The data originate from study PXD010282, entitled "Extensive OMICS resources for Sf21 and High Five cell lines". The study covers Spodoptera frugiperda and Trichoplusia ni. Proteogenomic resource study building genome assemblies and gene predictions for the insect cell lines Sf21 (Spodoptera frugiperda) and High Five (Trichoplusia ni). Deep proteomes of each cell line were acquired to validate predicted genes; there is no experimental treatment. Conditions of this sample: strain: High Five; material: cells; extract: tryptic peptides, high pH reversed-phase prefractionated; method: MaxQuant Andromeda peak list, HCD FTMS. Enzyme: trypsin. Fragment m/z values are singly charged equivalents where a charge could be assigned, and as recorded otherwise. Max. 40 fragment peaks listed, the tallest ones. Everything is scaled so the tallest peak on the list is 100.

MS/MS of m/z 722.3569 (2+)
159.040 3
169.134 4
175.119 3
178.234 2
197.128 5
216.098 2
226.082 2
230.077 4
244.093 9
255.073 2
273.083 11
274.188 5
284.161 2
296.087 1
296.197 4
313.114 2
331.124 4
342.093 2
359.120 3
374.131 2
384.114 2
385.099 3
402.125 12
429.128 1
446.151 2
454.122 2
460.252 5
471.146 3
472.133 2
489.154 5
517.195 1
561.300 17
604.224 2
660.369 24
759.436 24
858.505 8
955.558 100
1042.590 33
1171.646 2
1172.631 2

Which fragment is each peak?
175.12 y1; 274.19 y2; 460.25 y4; 561.30 y5; 660.37 y6; 759.44 y7; 858.51 y8; 955.56 y9; 1042.59 y10; 159.04 b1; 273.08 b2; 402.13 b3; 489.15 b4; 255.07 b2-H2O; 384.11 b3-H2O; 385.10 b3-NH3; 471.15 b4-H2O; 472.13 b4-NH3; 374.13 a3; 169.13 int. PV-CO; 197.13 int. PV; 216.10 int. NE-CO; 226.08 int. NE-H2O; 244.09 int. NE; 284.16 int. SPV; 296.20 int. PVV; 313.11 int. NES-H2O; 331.12 int. NES

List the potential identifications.
(carb)-DNESPVVVTGEVR 85%; else anything else 15%

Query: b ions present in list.
b1, b2, b3 and b4.

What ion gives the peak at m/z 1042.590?
At m/z 1042.590: y10, corresponding to the last 10 residues (SPVVVTGEVR), charge 1+.